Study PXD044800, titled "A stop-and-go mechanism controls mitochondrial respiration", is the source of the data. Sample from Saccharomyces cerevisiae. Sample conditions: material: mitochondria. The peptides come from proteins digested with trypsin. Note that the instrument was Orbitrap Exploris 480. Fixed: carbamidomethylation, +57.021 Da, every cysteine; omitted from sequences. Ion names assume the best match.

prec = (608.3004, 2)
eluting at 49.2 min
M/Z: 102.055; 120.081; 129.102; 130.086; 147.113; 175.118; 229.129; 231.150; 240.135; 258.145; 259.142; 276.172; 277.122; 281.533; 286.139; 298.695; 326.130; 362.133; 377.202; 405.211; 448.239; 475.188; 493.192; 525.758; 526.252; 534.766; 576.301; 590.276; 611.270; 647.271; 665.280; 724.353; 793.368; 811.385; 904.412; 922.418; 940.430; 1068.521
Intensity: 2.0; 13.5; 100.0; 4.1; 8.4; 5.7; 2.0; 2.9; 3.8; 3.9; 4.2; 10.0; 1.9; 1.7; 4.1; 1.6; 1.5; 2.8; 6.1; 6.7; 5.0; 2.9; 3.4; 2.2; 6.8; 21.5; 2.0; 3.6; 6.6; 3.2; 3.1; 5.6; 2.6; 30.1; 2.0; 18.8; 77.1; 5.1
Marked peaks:
  147.113 y(1)+
  377.202 y(3)+
  448.239 y(4)+
  611.270 y(5)+
  724.353 y(6)+
  811.385 y(7)+
  1068.521 y(9)+
  534.766 y(9)++
  276.172 b(2)+
  405.211 b(3)+
  940.430 b(8)+
  129.102 y(1)-H2O+
  130.086 y(1)-NH3+
  258.145 y(2)-H2O+
  793.368 y(7)-H2O+
  525.758 y(9)-H2O++
  259.142 b(2)-NH3+
  922.418 b(8)-H2O+
  277.122 internal-LM(diox)
  493.192 internal-ESLM(diox)
  102.055 immonium E
  120.081 immonium F
First choice: FKESLM(diox)ATEK
Match probability: 0.90
PTMs: dioxidation on M6
Theoretical neutral mass: 1214.5853 Da
Precursor error: +0.8 ppm
Matched intensity: 87%
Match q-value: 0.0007
Protein match: Cytochrome c oxidase subunit 13, mitochondrial (COX13, P32799)
Location: 33-42
Taxon: Saccharomyces cerevisiae